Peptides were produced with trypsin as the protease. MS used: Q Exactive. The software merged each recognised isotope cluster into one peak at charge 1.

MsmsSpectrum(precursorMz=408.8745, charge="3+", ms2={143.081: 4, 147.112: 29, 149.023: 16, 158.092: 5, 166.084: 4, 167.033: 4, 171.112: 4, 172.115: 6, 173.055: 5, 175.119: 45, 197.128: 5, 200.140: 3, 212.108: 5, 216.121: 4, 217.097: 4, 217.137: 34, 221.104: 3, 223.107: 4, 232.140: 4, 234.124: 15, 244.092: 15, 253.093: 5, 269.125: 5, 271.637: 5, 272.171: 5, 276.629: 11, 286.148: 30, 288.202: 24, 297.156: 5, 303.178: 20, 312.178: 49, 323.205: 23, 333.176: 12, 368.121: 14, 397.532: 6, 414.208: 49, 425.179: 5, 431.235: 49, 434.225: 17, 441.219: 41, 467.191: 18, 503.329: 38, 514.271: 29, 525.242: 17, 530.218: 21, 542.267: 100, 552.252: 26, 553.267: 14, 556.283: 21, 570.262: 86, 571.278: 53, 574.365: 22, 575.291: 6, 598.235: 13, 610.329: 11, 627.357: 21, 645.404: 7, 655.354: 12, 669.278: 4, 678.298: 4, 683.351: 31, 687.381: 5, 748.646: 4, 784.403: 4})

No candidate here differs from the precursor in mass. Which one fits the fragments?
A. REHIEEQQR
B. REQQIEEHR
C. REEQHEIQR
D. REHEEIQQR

The answer is B. Series b and y, matched ions: 7 for A, 10 for B, 3 for C and 8 for D.

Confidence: 0.99
What each peak is: 158.092 (y1-17) | 175.119 (y1) | 212.108 (y3-18(2+)) | 269.125 (b2-17) | 271.637 (b4(2+)) | 276.629 (y4-18(2+)) | 286.148 (b2) | 312.178 (y2) | 414.208 (b3) | 441.219 (y3) | 514.271 (a4) | 525.242 (b4-17) | 542.267 (b4) | 552.252 (y4-18) | 570.262 (y4) | 627.357 (a5) | 655.354 (b5) | 683.351 (y5)